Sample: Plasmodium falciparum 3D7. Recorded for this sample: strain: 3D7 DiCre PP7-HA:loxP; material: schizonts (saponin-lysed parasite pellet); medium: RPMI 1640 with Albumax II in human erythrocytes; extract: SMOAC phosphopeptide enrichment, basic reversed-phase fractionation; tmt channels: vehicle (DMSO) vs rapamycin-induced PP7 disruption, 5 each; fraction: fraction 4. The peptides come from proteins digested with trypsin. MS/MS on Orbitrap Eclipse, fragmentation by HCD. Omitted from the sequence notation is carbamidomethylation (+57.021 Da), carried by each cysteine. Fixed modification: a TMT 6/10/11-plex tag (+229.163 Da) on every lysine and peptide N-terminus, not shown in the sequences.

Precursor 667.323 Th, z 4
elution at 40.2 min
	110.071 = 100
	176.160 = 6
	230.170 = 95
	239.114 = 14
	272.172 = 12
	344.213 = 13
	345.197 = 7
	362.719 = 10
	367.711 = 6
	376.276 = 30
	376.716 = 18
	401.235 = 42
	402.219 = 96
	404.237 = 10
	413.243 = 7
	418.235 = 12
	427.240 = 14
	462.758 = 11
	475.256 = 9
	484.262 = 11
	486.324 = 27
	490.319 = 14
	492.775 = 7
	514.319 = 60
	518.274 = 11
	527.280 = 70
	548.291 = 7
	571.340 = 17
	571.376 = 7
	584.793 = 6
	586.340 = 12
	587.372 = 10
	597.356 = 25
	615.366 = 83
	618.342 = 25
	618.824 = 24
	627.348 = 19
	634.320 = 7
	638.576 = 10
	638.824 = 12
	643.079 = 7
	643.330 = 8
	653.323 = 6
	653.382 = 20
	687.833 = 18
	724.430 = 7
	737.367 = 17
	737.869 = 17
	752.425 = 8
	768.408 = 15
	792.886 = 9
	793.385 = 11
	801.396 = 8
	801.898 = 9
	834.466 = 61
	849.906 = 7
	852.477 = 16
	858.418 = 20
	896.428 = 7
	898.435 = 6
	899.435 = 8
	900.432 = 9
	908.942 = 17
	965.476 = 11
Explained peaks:
376.276: y1 +K
490.319: y2 +N
653.382: y3 +Y
768.408: y4 +D
462.758: y5^2 +R
527.280: y6^2 +E
584.793: y7^2 +D
653.323: y8^2 +H
344.213: b1 +N
401.235: b2 +G
514.319: b3 +I
615.366: b4 +T
752.425: b5 +H
376.716: b5^2
427.240: b6^2 +T
484.262: b7^2 +N
548.291: b8^2 +Q
518.274: y6-H2O^2
687.833: y9-H3PO4^2
737.367: y10-H3PO4^2
801.396: y11-H3PO4^2
858.418: y12-H3PO4^2
908.942: y13-H3PO4^2
597.356: b4-H2O
367.711: b5-H2O^2
418.235: b6-H2O^2
475.256: b7-H2O^2
486.324: a3
587.372: a4
724.430: a5
239.114: TH internal
110.071: imm H
230.170: cleaved tag
737.869: y10-H3PO4^2+i
801.898: y11-H3PO4^2+i
Peptide: NGITHTNQVS(ph)HDERDYNK
Probability: 99%
Formula: C103[13C]8H175N32[15N]2O40P | Cleavages seen: 16 of 17 | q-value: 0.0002 | Source protein: Trs120/TRAPPC9 first Ig-like domain-containing protein (PF3D7_0719900, Q8IBQ3) | Position in protein: 614-631 | Taxon: Plasmodium falciparum | Order not fixed by the main ion series: V9-S10